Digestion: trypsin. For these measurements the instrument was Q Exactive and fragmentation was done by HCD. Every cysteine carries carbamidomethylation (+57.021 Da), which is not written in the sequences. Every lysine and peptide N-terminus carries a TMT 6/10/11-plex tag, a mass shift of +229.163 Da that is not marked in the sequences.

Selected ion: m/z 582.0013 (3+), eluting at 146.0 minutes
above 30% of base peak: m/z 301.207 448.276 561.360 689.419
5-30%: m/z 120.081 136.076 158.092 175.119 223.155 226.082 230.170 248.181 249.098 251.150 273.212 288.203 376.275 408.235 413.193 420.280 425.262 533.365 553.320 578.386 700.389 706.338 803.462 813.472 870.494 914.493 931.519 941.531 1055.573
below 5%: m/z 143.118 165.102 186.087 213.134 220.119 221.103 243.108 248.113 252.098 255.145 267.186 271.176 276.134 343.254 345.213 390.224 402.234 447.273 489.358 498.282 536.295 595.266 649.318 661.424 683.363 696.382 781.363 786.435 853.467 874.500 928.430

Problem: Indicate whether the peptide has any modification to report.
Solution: No, there is none to report.

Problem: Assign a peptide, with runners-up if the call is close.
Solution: AFIQNAGLFQHLR (99%)

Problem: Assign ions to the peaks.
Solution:
imm. F	120.08
y1-NH3	158.09
y1	175.12
NA internal	186.09
y3++	213.13
HL-CO internal	223.16
intact tag	230.17
QN internal	243.11
HL internal	251.15
y2-NH3	271.18
a1	273.21
FQ internal	276.13
y2	288.20
b1	301.21
y3-NH3	408.24
FQH internal	413.19
a2	420.28
y3	425.26
b2	448.28
a3	533.37
y4-NH3	536.30
y4	553.32
b3	561.36
a4	661.42
y5-NH3	683.36
b4	689.42
y5	700.39
b5-NH3	786.44
b5	803.46
y6	813.47
y7-NH3	853.47
y7	870.49
b6	874.50
b7-NH3	914.49
b7	931.52
y8	941.53
y9	1055.57

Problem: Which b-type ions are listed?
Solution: b1, b2, b3, b4, b5, b6 and b7.

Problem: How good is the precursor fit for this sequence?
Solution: Compared with the calculated m/z (582.0000), the error amounts to +2.2 ppm.

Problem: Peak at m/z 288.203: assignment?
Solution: m/z 288.203 corresponds to y2, i.e. the last 2 residues (LR), charge 1+.

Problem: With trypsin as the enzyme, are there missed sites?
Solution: Zero missed sites.